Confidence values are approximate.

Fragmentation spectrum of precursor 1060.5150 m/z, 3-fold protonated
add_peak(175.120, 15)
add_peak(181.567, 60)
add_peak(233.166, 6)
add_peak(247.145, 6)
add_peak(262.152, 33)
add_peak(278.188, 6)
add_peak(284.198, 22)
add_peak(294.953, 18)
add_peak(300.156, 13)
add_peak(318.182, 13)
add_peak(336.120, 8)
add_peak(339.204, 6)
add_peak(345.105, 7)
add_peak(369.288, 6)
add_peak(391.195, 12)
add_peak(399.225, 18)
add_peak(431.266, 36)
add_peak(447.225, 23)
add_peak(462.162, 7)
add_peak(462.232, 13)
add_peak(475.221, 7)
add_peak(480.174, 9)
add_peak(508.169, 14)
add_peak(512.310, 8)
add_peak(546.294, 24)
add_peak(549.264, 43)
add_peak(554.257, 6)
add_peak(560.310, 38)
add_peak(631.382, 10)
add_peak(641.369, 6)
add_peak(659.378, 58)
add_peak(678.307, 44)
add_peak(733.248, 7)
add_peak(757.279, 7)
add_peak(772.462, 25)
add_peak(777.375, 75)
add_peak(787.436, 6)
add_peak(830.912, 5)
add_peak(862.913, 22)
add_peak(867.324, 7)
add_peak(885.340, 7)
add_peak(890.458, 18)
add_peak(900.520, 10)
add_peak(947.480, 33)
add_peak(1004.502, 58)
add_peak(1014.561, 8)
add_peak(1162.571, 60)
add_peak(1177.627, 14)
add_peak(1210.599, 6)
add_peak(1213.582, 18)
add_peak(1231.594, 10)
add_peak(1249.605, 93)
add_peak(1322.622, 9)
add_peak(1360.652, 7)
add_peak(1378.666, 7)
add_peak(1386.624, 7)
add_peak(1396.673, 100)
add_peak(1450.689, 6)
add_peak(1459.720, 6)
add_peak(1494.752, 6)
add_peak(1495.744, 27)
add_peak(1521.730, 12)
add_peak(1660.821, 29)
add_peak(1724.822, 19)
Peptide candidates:
1) IFK[+42.0106]EVIQNYGDDGYVFSTGGGIVESAESR	0.98
Modifications: acetylation on K3; Explained intensity: 75%; Bond coverage: 22 of 28; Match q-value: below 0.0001; Neutral mass: 3178.523 Da; Order not fixed by the main ion series: I1-K3, G10-G13, T18-G19
Fragment annotation:
y(1) 175.120
y(2) 262.152
y(3) 391.195
y(4) 462.232
y(5) 549.264
y(6) 678.307
y(7) 777.375
y(8) 890.458
y(9) 947.480
y(10) 1004.502
y(12) 1162.571
y(13) 1249.605
y(14) 1396.673
y(15) 1495.744
b(3) 431.266
b(4) 560.310
b(5) 659.378
b(6) 772.462
b(7) 900.520
b(8) 1014.561
b(9) 1177.627
b(13) 1521.730
y(13)-H2O 1231.594
y(14)-H2O 1378.666
b(5)-H2O 641.369
b(27)-H2O^2 1450.689
a(2) 233.166
a(5) 631.382
internal-VF 247.145
internal-K[+42.0106]E 300.156
internal-FK[+42.0106] 318.182
internal-YGD 336.120
internal-GDDG 345.105
internal-K[+42.0106]EV 399.225
internal-FK[+42.0106]E 447.225
internal-K[+42.0106]EVI 512.310
internal-FK[+42.0106]EV 546.294

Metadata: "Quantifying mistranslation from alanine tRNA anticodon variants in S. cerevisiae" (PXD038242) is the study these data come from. Species sampled: Saccharomyces cerevisiae. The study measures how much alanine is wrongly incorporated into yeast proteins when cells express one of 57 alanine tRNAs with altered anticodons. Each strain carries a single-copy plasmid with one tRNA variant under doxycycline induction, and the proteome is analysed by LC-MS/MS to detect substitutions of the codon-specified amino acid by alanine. Conditions of this sample: material: cells; medium: medium lacking leucine and uracil. Enzyme used for proteolysis: trypsin. Instrument: Orbitrap Eclipse; fragmentation: HCD.